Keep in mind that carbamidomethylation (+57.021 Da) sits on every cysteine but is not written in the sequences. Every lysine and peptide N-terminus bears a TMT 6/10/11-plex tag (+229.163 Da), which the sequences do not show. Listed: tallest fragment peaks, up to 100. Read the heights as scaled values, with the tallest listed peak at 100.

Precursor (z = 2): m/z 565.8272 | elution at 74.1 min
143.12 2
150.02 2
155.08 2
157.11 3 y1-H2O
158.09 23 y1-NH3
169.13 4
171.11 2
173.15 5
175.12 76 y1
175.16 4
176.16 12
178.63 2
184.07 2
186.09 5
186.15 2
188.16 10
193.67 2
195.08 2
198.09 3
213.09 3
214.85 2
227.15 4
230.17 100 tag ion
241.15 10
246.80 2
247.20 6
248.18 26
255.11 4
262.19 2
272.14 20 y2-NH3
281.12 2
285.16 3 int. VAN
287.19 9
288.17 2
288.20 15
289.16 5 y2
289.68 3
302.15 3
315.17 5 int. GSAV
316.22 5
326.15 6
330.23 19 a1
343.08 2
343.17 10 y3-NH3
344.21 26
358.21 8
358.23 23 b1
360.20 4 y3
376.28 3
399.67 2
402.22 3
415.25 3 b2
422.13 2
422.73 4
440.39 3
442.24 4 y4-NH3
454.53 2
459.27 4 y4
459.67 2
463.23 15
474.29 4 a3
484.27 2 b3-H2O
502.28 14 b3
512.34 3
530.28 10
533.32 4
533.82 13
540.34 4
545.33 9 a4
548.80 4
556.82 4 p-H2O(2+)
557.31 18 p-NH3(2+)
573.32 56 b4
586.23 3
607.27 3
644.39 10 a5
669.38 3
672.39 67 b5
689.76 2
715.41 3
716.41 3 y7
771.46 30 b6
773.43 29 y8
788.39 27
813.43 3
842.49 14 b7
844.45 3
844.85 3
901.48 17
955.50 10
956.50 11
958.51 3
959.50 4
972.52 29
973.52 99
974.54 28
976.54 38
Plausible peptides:
1) QGSAVVANR (confidence 99%)
Mods: only the fixed ones | Molecular formula: C44[13C]4H84N15[15N]O15 | Monoisotopic mass: 1129.6407 Da | Error: -0.7 ppm | Share of listed intensity explained: 50% | Peptide ends: one end was not made by the enzyme

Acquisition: Organism(s): Homo sapiens. Recorded for this sample: material: lung tissue; clinical group: never-smoker lung adenocarcinoma without EGFR or ALK alteration; extract: tryptic peptides, high-pH reversed-phase fraction, global proteome; fraction: 1. Cleaved with trypsin. Tandem mass spectra were obtained on Q Exactive by means of HCD fragmentation.